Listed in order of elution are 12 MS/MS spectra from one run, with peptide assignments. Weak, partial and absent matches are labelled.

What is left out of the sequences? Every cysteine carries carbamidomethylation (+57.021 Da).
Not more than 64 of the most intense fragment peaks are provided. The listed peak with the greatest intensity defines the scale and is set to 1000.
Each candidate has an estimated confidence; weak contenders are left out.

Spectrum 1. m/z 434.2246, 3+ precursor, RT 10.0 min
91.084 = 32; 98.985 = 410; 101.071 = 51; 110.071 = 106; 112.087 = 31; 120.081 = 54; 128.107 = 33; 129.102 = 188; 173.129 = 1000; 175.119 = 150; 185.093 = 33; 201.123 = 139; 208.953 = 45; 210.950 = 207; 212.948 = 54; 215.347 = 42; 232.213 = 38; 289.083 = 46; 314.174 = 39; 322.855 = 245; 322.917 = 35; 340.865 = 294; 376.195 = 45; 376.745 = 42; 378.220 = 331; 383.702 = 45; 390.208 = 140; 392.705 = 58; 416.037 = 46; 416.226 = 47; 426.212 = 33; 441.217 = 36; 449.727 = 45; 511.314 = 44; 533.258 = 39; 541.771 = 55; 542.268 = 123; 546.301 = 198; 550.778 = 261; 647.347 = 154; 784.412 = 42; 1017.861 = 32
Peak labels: 175.119 y1, 376.195 y3, 546.301 y5, 647.347 y6, 784.412 y7, 392.705 y7(2+), 449.727 y8(2+), 550.778 y10(2+), 201.123 b2, 383.702 y7-H2O(2+), 441.217 y8-NH3(2+), 541.771 y10-H2O(2+), 542.268 y10-NH3(2+), 173.129 a2, 110.071 imm. H, 112.087 imm. R-NH3
Peptide call: TVTTNHTGISNR
Probability correct: 99%
Modified residues: none
Chemical formula: C52H89N19O20
Matched intensity: 49%
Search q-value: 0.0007
Protein match: Oxidoreductase,beta-subunit (FRAAL1050, Q0RRV0)
Residues: 2-13
Organism: Frankia alni

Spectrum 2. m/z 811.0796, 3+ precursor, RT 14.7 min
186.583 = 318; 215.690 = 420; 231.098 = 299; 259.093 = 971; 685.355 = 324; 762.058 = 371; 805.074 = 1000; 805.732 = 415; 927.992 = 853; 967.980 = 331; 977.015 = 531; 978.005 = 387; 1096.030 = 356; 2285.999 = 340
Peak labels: none made
Peptide call: unidentified

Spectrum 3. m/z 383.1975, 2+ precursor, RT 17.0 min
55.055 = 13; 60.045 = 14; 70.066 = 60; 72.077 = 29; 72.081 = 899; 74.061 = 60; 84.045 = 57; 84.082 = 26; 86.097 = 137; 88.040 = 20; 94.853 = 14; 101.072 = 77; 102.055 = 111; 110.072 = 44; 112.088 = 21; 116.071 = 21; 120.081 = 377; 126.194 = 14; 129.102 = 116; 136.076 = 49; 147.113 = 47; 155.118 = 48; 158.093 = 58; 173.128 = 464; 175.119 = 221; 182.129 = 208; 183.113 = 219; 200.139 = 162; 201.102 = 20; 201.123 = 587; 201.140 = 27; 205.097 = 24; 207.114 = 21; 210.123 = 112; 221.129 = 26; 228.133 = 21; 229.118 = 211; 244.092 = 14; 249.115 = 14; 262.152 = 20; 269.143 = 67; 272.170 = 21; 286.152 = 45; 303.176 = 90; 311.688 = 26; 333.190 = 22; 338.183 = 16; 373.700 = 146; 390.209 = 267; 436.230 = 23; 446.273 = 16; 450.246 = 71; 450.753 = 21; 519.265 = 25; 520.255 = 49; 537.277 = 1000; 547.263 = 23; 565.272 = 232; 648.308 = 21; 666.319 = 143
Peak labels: none made
Peptide call: none found

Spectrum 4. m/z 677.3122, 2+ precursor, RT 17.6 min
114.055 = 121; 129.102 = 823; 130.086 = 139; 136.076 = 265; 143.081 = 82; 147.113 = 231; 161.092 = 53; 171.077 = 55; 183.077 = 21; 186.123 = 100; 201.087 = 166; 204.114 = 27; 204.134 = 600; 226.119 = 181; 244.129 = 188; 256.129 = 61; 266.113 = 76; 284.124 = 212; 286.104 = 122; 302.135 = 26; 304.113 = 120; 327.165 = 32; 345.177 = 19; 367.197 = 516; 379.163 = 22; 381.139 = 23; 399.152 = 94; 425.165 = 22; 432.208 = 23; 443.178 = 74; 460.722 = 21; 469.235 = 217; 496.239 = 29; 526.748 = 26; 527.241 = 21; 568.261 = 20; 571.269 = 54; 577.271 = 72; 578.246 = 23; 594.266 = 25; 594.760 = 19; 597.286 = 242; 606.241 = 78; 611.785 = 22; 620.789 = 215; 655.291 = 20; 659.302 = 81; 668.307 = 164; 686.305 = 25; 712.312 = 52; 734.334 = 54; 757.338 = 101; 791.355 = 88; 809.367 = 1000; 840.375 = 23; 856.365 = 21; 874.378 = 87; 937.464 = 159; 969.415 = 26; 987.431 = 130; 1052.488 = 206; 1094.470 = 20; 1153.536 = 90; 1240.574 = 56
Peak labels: none made
Peptide call: unknown

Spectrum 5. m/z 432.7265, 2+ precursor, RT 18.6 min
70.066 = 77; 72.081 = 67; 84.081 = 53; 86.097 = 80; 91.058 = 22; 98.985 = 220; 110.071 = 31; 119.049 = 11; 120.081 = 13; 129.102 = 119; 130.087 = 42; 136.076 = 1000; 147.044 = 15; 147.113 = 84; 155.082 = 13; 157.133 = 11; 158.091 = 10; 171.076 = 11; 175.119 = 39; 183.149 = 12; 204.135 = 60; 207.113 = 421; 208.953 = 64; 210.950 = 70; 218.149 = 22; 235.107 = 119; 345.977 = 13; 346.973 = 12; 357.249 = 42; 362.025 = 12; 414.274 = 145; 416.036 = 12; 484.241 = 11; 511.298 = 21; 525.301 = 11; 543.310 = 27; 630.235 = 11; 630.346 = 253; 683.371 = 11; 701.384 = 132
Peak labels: none made
Peptide call: none found

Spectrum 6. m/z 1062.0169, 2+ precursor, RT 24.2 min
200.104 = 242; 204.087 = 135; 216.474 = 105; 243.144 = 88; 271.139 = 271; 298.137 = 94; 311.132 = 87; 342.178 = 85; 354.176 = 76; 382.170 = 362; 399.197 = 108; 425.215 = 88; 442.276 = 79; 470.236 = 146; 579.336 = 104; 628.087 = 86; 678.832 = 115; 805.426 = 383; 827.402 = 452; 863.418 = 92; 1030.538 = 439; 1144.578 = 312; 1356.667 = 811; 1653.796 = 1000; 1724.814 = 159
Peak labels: 442.276 y4, 579.336 y5, 805.426 y7, 1030.538 y10, 1144.578 y11, 1356.667 y13, 678.832 y13(2+), 1653.796 y16, 827.402 y16(2+), 1724.814 y17, 200.104 b3, 399.197 b5, 470.236 b6, 311.132 b4-NH3, 382.170 b5-NH3, 271.139 internal-AAQ, 298.137 internal-PAE, 342.178 internal-AAQA
Peptide call: GAAQAAPAEPDNPGAPEHGPIR
Probability correct: 90%
Modified residues: none
Chemical formula: C90H139N29O31
Matched intensity: 89%
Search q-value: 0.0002
Protein match: Ferredoxin oxidoreductase beta-subunit (FRAAL6798, Q0RAW9)
Residues: 230-251
Organism: Frankia alni

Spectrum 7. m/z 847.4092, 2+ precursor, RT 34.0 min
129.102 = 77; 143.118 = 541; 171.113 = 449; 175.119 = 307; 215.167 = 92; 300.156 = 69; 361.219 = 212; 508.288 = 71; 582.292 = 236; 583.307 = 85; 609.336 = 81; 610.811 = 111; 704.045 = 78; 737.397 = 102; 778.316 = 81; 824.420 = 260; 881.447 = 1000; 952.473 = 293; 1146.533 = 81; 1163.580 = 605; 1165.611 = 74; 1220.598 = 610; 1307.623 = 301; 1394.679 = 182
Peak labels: none made
Peptide call: unknown

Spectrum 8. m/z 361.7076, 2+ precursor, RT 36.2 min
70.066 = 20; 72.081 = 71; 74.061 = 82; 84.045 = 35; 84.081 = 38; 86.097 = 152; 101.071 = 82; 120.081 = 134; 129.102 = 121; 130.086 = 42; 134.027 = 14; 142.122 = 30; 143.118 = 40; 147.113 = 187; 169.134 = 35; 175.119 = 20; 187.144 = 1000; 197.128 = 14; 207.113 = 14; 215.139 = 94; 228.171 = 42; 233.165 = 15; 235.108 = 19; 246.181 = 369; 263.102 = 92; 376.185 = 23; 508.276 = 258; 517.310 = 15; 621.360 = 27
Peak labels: none made
Peptide call: unassigned

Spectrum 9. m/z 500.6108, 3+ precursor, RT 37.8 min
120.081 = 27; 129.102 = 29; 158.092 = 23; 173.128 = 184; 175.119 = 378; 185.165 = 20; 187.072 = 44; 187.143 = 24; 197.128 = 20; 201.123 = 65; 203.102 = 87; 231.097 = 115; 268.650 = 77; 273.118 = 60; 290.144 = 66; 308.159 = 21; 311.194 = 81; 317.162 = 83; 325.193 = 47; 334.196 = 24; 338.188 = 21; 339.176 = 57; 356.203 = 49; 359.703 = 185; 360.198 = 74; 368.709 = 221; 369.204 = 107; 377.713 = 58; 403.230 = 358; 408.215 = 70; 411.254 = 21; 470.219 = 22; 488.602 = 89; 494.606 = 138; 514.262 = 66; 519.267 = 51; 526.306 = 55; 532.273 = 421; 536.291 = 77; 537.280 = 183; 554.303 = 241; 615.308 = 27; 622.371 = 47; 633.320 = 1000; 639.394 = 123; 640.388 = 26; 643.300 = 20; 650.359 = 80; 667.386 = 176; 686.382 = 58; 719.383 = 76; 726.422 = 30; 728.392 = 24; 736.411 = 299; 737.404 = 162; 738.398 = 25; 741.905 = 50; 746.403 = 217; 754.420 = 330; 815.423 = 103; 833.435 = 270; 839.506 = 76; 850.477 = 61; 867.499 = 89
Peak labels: 175.119 y1, 290.144 y2, 403.230 y3, 532.273 y4, 633.320 y5, 317.162 y5(2+), 746.403 y6, 833.435 y7, 686.382 y12(2+), 356.203 b3, 554.303 b5, 667.386 b6, 334.196 b6(2+), 754.420 b7, 377.713 b7(2+), 867.499 b8, 158.092 y1-NH3, 273.118 y2-NH3, 514.262 y4-H2O, 615.308 y5-H2O, 308.159 y5-H2O(2+), 728.392 y6-H2O, 815.423 y7-H2O, 408.215 y7-H2O(2+), 339.176 b3-NH3, 536.291 b5-H2O, 537.280 b5-NH3, 268.650 b5-H2O(2+), 650.359 b6-NH3, 325.193 b6-H2O(2+), 736.411 b7-H2O, 368.709 b7-H2O(2+), 850.477 b8-NH3, 526.306 a5, 639.394 a6, 726.422 a7, 839.506 a8, 494.606 precursor-H2O(3+), 173.128 internal-IS-CO, 201.123 internal-IS, 203.102 internal-TE-CO, 231.097 internal-TE
Peptide call: QARPTISLTELDR
Probability correct: 99%
Modified residues: none
Chemical formula: C63H110N20O22
Matched intensity: 84%
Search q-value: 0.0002
Protein match: AAA family Cell division control ATPase (Partial match) (FRAAL5516, Q0REG1)
Residues: 424-436
Organism: Frankia alni

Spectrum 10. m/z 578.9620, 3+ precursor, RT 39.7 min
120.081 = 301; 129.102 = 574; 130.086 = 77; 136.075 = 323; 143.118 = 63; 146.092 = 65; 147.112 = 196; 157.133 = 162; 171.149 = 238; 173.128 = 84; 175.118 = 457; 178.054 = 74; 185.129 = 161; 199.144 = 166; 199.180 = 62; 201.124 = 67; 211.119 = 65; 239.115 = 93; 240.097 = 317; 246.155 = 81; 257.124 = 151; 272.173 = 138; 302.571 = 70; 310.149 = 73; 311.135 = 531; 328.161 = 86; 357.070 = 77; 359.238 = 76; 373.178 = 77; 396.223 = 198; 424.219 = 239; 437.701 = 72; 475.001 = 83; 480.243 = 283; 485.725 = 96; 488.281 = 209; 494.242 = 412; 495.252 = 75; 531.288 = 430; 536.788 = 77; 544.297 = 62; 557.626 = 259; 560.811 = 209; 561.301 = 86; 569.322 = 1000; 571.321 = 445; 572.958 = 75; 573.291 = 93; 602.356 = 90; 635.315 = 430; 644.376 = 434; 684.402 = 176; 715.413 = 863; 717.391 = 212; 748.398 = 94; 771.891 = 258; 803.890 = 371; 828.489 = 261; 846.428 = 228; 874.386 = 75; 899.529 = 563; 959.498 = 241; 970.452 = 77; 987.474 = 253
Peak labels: 175.118 y1, 246.155 y2, 359.238 y3, 488.281 y4, 635.315 y5, 748.398 y6, 803.890 y13(2+), 373.178 b6(2+), 874.386 b7, 437.701 b7(2+), 987.474 b8, 494.242 b8(2+), 571.321 y5-CH4SO, 684.402 y6-CH4SO, 771.891 y13-CH4SO(2+), 970.452 b8-NH3, 485.725 b8-NH3(2+), 557.626 precursor-CH4SO(3+), 572.958 precursor-H2O(3+), 573.291 precursor-NH3(3+)
Peptide call: KTDREDELIM[+15.9949]ELAR
Probability correct: 99%
Modified residues: oxidation on M10
Chemical formula: C71H123N21O27S
Matched intensity: 29%
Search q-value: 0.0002
Protein match: Nitrogenase iron protein (nifH, Q0RAV4)
Residues: 230-243
Organism: Frankia alni

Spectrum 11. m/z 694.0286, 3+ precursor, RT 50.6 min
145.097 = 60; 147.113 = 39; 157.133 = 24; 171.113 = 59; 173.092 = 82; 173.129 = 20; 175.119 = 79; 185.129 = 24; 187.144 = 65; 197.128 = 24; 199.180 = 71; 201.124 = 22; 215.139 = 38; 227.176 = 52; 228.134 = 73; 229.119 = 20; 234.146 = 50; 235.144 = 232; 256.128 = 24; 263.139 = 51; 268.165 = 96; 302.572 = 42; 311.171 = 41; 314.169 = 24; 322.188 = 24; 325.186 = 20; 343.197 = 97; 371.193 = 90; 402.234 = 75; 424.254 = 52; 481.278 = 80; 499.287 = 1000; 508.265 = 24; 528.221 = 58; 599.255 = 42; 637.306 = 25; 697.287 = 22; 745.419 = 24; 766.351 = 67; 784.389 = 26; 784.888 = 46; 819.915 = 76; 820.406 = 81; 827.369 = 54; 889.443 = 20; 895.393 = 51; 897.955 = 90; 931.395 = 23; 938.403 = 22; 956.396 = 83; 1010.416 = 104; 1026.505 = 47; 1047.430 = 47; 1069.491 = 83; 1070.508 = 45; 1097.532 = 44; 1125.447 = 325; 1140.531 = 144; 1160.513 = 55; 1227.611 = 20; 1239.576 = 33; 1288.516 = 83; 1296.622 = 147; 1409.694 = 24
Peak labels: none made
Peptide call: no peptide assigned

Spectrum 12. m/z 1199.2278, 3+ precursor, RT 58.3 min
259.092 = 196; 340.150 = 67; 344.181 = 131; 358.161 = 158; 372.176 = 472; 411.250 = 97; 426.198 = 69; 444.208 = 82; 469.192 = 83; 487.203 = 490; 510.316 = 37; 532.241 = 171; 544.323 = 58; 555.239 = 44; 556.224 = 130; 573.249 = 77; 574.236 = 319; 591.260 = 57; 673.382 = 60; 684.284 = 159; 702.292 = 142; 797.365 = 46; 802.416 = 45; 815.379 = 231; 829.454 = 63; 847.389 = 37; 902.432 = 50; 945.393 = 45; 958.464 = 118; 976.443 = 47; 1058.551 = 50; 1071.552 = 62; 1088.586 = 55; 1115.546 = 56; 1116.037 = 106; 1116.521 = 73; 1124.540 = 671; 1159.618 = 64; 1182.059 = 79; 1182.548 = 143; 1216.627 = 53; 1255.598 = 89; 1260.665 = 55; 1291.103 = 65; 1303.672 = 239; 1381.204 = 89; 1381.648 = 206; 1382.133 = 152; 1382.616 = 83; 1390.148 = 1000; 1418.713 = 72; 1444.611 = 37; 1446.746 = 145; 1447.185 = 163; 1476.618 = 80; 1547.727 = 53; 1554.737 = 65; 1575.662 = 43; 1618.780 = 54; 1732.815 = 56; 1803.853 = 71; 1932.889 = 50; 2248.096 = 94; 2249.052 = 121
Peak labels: none made
Peptide call: no reliable match

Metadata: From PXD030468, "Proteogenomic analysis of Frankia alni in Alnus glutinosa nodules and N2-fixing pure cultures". The sample originates from Frankia alni. Pellets lysed in LDS buffer with bead-beating, short SDS-PAGE, single-band in-gel reduction, iodoacetamide alkylation and trypsin digestion. NanoLC C18 60 min gradient on a Q Exactive HF, Top20 data-dependent acquisition, spectral counting. Sample details: strain: ACN14a. The proteins had been digested by trypsin. MS/MS acquired on Q Exactive HF.